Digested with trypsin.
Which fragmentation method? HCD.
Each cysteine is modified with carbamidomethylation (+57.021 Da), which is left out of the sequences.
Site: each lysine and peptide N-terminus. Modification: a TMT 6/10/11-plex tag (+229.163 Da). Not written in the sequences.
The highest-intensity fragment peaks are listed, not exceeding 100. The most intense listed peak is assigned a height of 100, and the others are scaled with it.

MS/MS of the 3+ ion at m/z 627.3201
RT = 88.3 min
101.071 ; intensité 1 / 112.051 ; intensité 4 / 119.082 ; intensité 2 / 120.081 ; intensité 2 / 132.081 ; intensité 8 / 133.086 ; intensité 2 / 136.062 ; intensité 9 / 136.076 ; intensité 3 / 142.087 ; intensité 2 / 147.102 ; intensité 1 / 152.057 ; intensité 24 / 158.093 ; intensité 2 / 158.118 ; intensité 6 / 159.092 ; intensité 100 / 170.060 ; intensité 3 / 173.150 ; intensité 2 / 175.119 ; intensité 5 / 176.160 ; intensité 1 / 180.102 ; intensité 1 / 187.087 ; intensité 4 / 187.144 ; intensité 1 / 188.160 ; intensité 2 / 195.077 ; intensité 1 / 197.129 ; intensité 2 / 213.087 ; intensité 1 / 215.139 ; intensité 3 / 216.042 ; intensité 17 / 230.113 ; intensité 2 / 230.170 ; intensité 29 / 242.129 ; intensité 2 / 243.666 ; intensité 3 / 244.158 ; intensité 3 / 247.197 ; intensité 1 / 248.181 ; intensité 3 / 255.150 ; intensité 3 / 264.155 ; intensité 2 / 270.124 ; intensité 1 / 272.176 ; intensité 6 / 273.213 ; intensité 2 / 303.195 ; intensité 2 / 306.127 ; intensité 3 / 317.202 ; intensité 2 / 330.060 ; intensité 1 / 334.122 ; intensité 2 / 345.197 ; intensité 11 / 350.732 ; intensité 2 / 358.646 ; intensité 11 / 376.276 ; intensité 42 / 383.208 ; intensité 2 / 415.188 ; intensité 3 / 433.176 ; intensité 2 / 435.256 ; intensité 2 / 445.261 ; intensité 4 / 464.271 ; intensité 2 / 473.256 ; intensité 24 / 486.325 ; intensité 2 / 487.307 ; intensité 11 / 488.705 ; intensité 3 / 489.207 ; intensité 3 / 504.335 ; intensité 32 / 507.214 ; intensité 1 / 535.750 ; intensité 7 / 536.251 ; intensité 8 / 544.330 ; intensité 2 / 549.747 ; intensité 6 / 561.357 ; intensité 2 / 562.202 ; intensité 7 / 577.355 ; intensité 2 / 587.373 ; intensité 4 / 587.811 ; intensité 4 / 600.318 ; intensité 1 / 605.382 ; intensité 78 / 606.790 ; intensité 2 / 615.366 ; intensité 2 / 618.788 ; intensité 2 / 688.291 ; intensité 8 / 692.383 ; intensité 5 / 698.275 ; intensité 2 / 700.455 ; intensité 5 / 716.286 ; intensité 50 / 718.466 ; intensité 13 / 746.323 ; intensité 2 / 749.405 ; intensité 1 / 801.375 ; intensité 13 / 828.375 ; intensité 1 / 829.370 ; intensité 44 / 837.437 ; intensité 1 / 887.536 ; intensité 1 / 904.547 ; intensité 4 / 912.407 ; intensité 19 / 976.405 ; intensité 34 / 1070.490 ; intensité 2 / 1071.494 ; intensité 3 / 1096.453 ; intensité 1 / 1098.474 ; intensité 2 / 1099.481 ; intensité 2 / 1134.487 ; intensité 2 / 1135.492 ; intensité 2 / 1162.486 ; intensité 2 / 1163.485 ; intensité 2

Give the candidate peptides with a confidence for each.
DQY[Phospho]LM[Oxidation]WLTQK, very high, 99%

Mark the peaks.
  159.092 W immonium
  605.382 y3
  716.286 b3
  829.370 b4
  376.276 y1
  976.405 b5
  504.335 y2
  230.170 cleaved tag
  473.256 b2
  912.407 b5-CH4SO
  216.042 Y(ph) immonium
  718.466 y4
  801.375 a4
  345.197 b1
  487.307 y2-NH3
  688.291 a3
  700.455 y4-H2O
  904.547 y5
  587.373 y3-H2O
  445.261 a2
  215.139 int LT
  306.127 int M[Oxidation]W-CO
  136.076 Y immonium
  244.158 y2-NH3++
  230.113 int TQ
  486.325 y2-H2O
  334.122 int M[Oxidation]W
  1163.485 b6 isotope
  317.202 a1
  698.275 b3-H2O
  350.732 y4-H2O++
  303.195 y3++
  1162.486 b6
  1135.492 a6 isotope
  197.129 int LT-H2O
  1134.487 a6
  187.144 int LT-CO
  101.071 Q immonium

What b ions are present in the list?
b1, b2, b3, b4, b5 and b6.

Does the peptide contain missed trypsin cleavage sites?
No, none.